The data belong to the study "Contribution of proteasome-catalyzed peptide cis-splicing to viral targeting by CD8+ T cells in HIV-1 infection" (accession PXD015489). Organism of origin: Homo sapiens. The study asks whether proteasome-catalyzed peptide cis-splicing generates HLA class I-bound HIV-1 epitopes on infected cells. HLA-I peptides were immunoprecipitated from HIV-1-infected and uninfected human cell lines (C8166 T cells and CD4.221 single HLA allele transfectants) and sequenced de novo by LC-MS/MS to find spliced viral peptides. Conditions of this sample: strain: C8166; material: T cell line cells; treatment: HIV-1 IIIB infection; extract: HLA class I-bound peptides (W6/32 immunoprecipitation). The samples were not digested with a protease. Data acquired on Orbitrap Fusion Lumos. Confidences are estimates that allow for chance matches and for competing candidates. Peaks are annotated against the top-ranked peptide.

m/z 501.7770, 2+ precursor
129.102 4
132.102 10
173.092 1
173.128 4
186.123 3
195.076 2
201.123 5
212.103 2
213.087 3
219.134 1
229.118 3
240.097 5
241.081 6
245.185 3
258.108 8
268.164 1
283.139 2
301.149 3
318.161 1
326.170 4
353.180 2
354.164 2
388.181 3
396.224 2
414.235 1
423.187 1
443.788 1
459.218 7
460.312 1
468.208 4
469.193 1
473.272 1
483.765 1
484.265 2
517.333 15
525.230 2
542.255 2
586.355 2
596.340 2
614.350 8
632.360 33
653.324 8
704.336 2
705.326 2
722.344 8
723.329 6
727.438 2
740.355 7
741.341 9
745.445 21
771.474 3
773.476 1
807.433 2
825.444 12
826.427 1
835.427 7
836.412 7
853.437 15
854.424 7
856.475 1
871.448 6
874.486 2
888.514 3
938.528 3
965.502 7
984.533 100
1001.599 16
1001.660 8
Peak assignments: {"y1": 132.102, "internal-SL-CO": 173.128, "internal-GK": 186.123, "internal-SL": 201.123, "internal-ID": 229.118, "b2-H2O": 240.097, "b2-NH3": 241.081, "y2": 245.185, "b2": 258.108, "internal-DGK": 301.149, "b3-H2O": 353.180, "b3-NH3": 354.164, "internal-DGKS": 388.181, "internal-IDGK": 414.235, "y4": 460.312, "b4-H2O": 468.208, "b4-NH3": 469.193, "y5": 517.333, "b5-H2O": 525.230, "y6-H2O": 614.350, "y6": 632.360, "b6-H2O": 653.324, "y7-H2O": 727.438, "b7-H2O": 740.355, "b7-NH3": 741.341, "y7": 745.445, "b8-H2O": 853.437, "b8-NH3": 854.424, "y8-H2O": 856.475, "b8": 871.448, "y8": 874.486}
First choice: QEIDGKSLL, confident, 99%
PTMs: none
Elemental formula: C43H75N11O16
Precursor error: +0.1 ppm
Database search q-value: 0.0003
Residues whose order the peaks leave open: K6-S7